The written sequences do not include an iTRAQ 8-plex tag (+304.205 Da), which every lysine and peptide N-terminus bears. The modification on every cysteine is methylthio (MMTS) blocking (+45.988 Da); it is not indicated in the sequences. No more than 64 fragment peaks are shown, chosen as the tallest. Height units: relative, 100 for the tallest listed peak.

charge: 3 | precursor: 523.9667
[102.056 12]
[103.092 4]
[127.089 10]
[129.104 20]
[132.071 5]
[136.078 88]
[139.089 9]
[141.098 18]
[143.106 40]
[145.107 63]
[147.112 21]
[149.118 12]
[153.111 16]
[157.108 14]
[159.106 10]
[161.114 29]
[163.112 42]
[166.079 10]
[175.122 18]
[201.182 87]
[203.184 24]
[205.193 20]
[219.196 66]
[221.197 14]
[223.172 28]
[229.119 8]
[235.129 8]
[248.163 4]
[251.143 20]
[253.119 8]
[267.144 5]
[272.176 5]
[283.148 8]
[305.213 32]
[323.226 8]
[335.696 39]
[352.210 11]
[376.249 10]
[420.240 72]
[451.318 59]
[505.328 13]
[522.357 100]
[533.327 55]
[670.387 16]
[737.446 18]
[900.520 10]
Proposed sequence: DLHYSQAK (50%); DIHYSQAK (50%)
Measured neutral mass: 1568.878 Da
Fragment annotation (top candidate): 522.357 y2 | 136.078 Imm-Y | 420.240 b1 | 451.318 y1 | 533.327 b2 | 335.696 b3++ | 305.213 whole tag | 737.446 y4 | 670.387 b3 | 505.328 a2 | 900.520 y5

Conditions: Species listed for the study: Lupinus albus and Lupinus mutabilis. Axes ground in liquid nitrogen, Tris buffer extraction, TCA/acetone precipitation, FASP digestion, iTRAQ 8plex labelling, pooled, high-pH reversed-phase fractionation (25 fractions), LC-MS/MS on Q Exactive. Recorded for this sample: material: embryonic axes; time: 96 h in vitro culture; medium: Heller medium. Proteolytic enzyme: trypsin. These spectra were measured on Q Exactive.